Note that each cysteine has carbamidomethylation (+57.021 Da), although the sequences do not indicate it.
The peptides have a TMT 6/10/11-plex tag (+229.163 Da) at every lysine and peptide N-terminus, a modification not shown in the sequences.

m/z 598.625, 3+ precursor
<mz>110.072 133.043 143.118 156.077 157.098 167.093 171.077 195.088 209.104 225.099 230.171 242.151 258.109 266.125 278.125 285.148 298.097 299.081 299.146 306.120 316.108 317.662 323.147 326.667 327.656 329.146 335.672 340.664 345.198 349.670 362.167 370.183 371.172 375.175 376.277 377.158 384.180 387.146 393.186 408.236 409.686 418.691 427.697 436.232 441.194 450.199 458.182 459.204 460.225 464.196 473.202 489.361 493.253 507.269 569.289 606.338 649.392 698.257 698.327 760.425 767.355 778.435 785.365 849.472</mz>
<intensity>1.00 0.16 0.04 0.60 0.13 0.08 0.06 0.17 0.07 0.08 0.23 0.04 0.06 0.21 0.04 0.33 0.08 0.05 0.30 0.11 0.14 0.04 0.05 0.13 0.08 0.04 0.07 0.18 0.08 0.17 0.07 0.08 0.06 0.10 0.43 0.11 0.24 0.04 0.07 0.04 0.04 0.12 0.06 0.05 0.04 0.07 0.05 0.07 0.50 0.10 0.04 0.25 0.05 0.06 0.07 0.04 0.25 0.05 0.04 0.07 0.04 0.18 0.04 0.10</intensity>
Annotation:
376.277 y1 +K
489.361 y2 +L
649.392 y3 +C
778.435 y4 +E
849.472 y5 +A
345.198 b1 +D
460.225 b2 +N(+0.98)
299.146 b3++ +H
698.327 b4 +T
349.670 b4++
785.365 b5 +S
393.186 b5++
473.202 b6++ +C
760.425 y4-H2O
340.664 b4-H2O++
767.355 b5-H2O
384.180 b5-H2O++
464.196 b6-H2O++
569.289 a3
110.072 imm. H
133.043 imm. C(cam)
230.171 tag ion
First choice: DN(+0.98)HTSCAECLK - 99%
Mods: deamidation on N2 | Formula: C67[13C]8H122N18[15N]2O26S2 | Share of listed intensity explained: 54% | Cleavages seen: 10 of 10 | From protein: Integrin beta-2 (Itgb2, P11835) | Organism: Mus musculus | Stretches of unproven order: none

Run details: The sample derives from Mus musculus. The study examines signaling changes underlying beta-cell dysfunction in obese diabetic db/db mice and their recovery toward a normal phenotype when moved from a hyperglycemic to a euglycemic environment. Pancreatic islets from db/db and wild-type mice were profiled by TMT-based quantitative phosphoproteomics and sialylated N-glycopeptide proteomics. Islet proteins digested, TMT labeled, sequential TiO2 enrichment of phosphopeptides and formerly sialylated N-linked glycopeptides; LC-MS/MS on Orbitrap Fusion Lumos and Q Exactive HF. Recorded for this sample: strain: C57BL/6J; material: pancreatic islets.